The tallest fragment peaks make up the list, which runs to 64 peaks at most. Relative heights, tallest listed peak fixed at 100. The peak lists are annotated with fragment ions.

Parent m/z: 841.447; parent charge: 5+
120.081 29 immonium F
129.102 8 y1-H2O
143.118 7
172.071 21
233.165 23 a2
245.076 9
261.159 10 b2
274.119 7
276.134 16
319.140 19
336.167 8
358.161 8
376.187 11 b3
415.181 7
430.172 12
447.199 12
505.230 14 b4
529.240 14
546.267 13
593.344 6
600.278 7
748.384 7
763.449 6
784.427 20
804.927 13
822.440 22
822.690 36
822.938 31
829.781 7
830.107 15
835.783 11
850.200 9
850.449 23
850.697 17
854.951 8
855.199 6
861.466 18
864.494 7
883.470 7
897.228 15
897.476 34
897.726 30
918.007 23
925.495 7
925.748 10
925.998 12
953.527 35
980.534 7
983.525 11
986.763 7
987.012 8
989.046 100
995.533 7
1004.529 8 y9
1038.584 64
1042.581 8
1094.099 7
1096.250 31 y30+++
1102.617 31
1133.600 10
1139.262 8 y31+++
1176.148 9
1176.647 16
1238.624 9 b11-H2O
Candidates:
1. LFDELGIEPEIYHLNEAHGLAAAFHVLAKTGSVEEVRK	60%
Measured neutral mass: 4202.199 Da
Probably co-isolated: GNFQVAALLLEKGADMTAVNKFGK/3 at m/z 841.45, with b2 172.071, b3 319.140, b4 447.199, b5 546.267, y5 593.344, y7 763.449, y8 864.494, y9 995.533

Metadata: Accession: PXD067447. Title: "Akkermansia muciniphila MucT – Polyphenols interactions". This sample is of Akkermansia muciniphila ATCC BAA-835 origin. Experimental condition: strain: MucT (ATCC BAA-835); material: cells; medium: basal medium; treatment: vehicle control; time: 12 h. Proteolysis was carried out with trypsin. Spectra were recorded on Orbitrap Exploris 480 using HCD fragmentation.